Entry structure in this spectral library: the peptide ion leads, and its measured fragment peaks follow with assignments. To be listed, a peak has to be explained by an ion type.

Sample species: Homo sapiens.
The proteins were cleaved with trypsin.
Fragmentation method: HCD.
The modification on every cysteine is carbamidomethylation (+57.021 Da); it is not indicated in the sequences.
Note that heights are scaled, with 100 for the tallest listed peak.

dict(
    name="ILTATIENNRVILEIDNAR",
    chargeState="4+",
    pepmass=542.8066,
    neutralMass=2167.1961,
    mz_values=np.array([102.056, 145.097, 173.092, 175.119, 187.144, 197.129, 199.181, 215.139, 227.176, 243.134, 246.156, 310.213, 328.223, 360.199, 381.251, 475.226, 482.298, 500.309, 563.815, 588.311, 604.344, 613.354, 660.885, 661.389, 699.343, 713.893, 717.353, 769.907, 778.413, 830.438, 834.957, 835.458, 885.480, 1225.693]),
    intensity_values=np.array([34, 22, 16, 20, 17, 19, 82, 21, 48, 14, 9, 9, 9, 52, 9, 100, 12, 8, 12, 60, 13, 10, 8, 10, 13, 22, 39, 9, 32, 18, 13, 16, 25, 12]),
    ion=["E immonium", "int. TA-CO", "int. TA", "y1", "int. LT-CO", "int. LT-H2O", "a2", "int. LT", "b2", "int. IE", "y2", "b3-H2O", "b3", "y3", "b4-H2O", "y4", "b5-H2O", "b5", "b10^2", "y5", "b11-H2O^2", "b11^2", "b12-H2O^2", "b12-H2O^2 M+1", "y6-H2O", "y12^2", "y6", "y13-NH3^2", "y13^2", "y7", "y14^2", "y14^2 M+1", "y15^2", "b11"]
)
Estimated probability: 99%

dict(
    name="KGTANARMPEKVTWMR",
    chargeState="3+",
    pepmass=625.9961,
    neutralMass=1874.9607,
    mz_values=np.array([101.108, 102.055, 129.112, 169.096, 175.118, 186.123, 350.196, 593.288, 619.991, 620.320, 692.357, 795.402, 795.905, 820.448, 830.428, 845.930, 865.437, 865.928, 874.440, 1046.532]),
    intensity_values=np.array([6, 16, 5, 6, 38, 12, 5, 15, 33, 74, 7, 16, 18, 6, 5, 24, 14, 20, 100, 5]),
    ion=["a1", "E immonium", "R immonium", "b2-NH3", "y1", "b2", "b7^2", "y4", "prec-H2O^3", "prec-NH3^3", "y5", "y13^2", "y13^2 M+1", "y6", "b8", "y14^2", "y15-H2O^2", "y15-NH3^2", "y15^2", "y8"]
)
Estimated probability: 99%